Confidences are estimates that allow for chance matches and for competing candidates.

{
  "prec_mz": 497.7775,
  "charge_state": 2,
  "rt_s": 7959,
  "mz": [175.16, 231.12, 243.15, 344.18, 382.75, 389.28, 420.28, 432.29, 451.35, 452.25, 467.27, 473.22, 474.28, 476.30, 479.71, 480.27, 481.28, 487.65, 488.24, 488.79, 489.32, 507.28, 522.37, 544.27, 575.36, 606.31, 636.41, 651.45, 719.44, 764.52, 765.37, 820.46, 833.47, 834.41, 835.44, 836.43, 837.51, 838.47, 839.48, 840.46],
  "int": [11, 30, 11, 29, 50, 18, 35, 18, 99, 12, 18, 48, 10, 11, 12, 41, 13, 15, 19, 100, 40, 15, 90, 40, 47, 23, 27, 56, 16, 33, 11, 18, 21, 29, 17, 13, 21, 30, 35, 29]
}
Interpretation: TEGAQGK(tmtpro)
Estimated confidence: 0.85
Modifications: a TMTpro tag on K7; Chemical formula: C35[13C]7H72N10[15N]2O15; Theoretical neutral mass: 993.5416 Da; Precursor error: -1.1 ppm; Matched intensity: 33%; Backbone bonds with an ion: 3 of 6; Neutral mass: 993.540 Da; Residues the ladder does not order: T1-E2, G3-A4, Q5-G6
Peak labels: parent-H2O^2+ = 488.79 | y1 = 451.35 | y5^2+ = 382.75 | b6 = 544.27 | y5 = 764.52 | b2 = 231.12 | y3 = 636.41 | y1 isotope = 452.25 | y5 isotope = 765.37

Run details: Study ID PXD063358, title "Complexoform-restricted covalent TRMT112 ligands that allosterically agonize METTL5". The material is from Homo sapiens. Ramos cells treated with competitors (50 µM, 3 h) then alkyne probes (10 µM, 1 h); lysate click-conjugated to biotin-azide, streptavidin-enriched, on-bead trypsin digest, TMT labelled, fractionated; C18 nanoLC, Orbitrap MS3-based TMT quantification. Sample details: strain: Ramos; material: cells; extract: streptavidin enrichment of probe-labelled proteins (protein-directed ABPP); method: TMT multiplex, MS3, Orbitrap; multiplexed conditions: DMSO or competitors FWG-1A, FWG-1B, FWG-2A, FWG-2B (50 µM, 3 h) followed by alkyne probes FWG-3A, FWG-3B, FWG-4A, FWG-4B (10 µM, 1 h); fraction: 02. Digested with trypsin. The peptide ions were fragmented by CID. Fragment masses are of low resolution, good to about 0.5 m/z.